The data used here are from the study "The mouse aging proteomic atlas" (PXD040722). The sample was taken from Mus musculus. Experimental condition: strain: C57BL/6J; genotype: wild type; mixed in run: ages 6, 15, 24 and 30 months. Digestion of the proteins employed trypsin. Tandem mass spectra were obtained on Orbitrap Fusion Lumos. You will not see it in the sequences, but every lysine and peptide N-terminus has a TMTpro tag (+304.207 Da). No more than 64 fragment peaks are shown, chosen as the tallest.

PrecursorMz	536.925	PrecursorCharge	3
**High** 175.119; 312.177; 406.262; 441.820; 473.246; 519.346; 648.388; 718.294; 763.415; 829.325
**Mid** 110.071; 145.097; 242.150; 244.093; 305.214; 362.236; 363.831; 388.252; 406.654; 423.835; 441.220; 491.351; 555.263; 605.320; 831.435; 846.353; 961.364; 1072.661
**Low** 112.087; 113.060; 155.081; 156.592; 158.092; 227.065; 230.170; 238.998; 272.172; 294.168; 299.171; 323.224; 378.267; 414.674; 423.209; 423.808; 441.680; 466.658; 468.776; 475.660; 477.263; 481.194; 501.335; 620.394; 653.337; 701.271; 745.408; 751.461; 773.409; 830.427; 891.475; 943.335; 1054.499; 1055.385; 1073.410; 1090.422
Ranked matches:
  TLEDQM(diox)NEHR [very likely]
Calculated monoisotopic mass: 1607.7534 Da | Bond coverage: 9 of 9 | Organism: Mus musculus | Measured neutral mass: 1607.753 Da
Annotation: 110.07 [imm(H)], 112.09 [imm(R-NH3)], 156.59 [y2++], 158.09 [y1-NH3+], 175.12 [y1+], 244.09 [int DQ], 294.17 [y2-H2O+], 305.21 [cleaved tag], 312.18 [y2+], 378.27 [a1+], 406.26 [b1+], 414.67 [y6-H2O++], 423.21 [y3-H2O+], 441.22 [y3+], 481.19 [y7++], 491.35 [a2+], 501.34 [b2-H2O+], 519.35 [b2+], 555.26 [y4+], 620.39 [a3+], 648.39 [b3+], 701.27 [y5-NH3+], 718.29 [y5+], 745.41 [b4-H2O+], 763.42 [b4+], 829.33 [y6-NH3+], 846.35 [y6+], 891.48 [b5+], 1054.50 [b6+], 1090.42 [y8+]